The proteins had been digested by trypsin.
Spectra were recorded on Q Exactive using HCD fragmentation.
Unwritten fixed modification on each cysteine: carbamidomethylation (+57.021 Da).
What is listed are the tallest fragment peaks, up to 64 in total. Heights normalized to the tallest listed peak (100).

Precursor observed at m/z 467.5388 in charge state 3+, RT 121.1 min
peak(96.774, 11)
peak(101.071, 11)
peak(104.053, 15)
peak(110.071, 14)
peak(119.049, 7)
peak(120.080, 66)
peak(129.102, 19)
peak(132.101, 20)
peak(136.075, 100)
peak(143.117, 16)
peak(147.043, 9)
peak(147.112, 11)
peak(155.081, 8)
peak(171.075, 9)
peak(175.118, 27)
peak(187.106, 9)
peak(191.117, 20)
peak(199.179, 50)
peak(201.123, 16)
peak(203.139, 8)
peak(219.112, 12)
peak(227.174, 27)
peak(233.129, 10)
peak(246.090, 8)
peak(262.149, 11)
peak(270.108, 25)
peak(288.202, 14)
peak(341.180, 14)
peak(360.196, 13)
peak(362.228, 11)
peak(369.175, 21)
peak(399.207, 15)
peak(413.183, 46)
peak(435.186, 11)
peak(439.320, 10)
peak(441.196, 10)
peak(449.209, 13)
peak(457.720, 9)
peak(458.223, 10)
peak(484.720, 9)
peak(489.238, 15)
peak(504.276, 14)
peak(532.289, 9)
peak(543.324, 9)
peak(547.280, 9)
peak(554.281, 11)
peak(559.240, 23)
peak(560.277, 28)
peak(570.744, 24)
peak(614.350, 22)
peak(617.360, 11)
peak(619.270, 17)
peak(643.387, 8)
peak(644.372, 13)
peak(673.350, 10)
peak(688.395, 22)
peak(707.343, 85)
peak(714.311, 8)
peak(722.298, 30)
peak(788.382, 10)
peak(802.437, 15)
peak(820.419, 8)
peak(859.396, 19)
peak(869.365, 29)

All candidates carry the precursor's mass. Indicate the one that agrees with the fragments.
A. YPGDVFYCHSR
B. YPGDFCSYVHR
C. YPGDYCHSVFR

A. Matched b and y ions per candidate: 10 for A, 4 for B and 4 for C.

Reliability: 0.99
Assigned peaks:
- imm H, 110.071
- imm F, 120.080
- imm Y, 136.075
- y1+, 175.118
- a2+, 233.129
- y2+, 262.149
- PGD internal, 270.108
- PGDV internal, 369.175
- y3+, 399.207
- y10+++, 413.183
- y6++, 435.186
- y7++, 484.720
- y4+, 559.240
- y9++, 570.744
- y10++, 619.270
- y5+, 722.298
- y6+, 869.365